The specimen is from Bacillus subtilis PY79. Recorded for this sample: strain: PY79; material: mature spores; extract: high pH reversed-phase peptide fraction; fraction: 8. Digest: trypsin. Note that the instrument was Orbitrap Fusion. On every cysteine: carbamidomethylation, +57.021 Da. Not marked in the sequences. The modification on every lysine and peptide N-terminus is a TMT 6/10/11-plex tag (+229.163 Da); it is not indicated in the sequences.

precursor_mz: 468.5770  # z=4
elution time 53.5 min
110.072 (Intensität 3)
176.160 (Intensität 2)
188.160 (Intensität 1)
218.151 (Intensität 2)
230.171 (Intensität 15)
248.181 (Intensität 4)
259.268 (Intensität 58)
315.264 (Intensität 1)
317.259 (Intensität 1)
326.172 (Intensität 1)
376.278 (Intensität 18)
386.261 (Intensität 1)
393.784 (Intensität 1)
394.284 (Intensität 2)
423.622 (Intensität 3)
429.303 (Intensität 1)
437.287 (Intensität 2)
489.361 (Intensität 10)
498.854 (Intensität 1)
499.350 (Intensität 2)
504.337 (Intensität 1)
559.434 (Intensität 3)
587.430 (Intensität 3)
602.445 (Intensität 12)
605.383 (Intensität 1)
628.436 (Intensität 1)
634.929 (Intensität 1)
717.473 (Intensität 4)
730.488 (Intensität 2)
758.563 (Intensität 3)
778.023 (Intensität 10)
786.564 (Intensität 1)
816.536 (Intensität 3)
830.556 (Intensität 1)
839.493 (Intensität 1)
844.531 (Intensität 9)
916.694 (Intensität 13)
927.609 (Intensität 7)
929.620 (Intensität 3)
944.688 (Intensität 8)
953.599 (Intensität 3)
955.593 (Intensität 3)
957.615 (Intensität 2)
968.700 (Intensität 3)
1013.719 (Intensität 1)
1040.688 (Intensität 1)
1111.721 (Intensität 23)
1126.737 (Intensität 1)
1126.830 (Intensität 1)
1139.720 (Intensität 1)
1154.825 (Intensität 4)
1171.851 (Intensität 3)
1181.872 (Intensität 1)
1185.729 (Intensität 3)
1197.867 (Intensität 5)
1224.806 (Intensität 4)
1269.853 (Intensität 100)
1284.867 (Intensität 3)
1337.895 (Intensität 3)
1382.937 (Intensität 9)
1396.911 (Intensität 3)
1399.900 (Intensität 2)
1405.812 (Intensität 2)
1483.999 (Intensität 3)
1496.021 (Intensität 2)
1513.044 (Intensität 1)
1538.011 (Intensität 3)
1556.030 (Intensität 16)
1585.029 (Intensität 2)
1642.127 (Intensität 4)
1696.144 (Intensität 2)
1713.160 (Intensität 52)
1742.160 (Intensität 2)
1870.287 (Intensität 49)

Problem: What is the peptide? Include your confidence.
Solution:
#1 KKPLDIIK - 99%

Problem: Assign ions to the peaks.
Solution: 1269.853 b5+, 376.278 y1+, 230.171 tag ion, 916.694 a2+, 602.445 y3+, 489.361 y2+, 1382.937 b6+, 944.688 b2+, 927.609 y6+, 717.473 y4+, 1154.825 b4+, 559.434 a1+, 1284.867 y7+, 587.430 b1+, 1496.021 b7+, 499.350 b7+++, 830.556 y5+, 326.172 int. PLD, 1126.830 a4+